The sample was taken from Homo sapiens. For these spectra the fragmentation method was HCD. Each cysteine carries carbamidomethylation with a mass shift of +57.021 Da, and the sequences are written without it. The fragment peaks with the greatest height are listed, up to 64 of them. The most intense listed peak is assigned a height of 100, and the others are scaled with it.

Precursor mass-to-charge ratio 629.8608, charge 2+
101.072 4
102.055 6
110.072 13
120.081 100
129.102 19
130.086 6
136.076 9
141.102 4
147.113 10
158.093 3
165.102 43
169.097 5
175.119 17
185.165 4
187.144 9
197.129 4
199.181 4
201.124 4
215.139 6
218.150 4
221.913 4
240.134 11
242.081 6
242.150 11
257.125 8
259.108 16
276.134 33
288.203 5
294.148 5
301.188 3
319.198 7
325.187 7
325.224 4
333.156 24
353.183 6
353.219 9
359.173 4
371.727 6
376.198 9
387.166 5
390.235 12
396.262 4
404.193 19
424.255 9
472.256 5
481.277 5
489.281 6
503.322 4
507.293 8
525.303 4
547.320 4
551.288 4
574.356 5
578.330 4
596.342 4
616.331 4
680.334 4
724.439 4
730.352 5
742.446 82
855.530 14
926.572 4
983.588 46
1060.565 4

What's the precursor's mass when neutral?
Applying (m/z − 1.00728) × 2 yields 1257.707 Da.

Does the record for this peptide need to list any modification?
Modifications to report: none.

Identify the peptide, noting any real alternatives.
FQGAIPAAIATAK
Probability correct: 99%

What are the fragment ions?
101.072  immonium Q
120.081  immonium F
129.102  y1-H2O
130.086  y1-NH3
141.102  internal PA-CO
147.113  y1
169.097  internal PA
201.124  y2-NH3
218.150  y2
240.134  internal PAA
242.150  internal GAI
257.125  internal QGA
259.108  b2-NH3
276.134  b2
301.188  y3-H2O
319.198  y3
333.156  b3
353.219  internal AIPA
371.727  y8 2+
376.198  a4
387.166  b4-NH3
390.235  y4
404.193  b4
424.255  internal PAAIA
503.322  y5
525.303  internal PAAIAT
547.320  y12-H2O 2+
574.356  y6
724.439  y8-H2O
742.446  y8
855.530  y9
926.572  y10
983.588  y11

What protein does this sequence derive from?
UBX domain-containing protein 4 (UBXN4, Q92575), residues 4 to 16.

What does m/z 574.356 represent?
The identity of the m/z 574.356 peak is y6: the last 6 residues (AIATAK), charge 1+.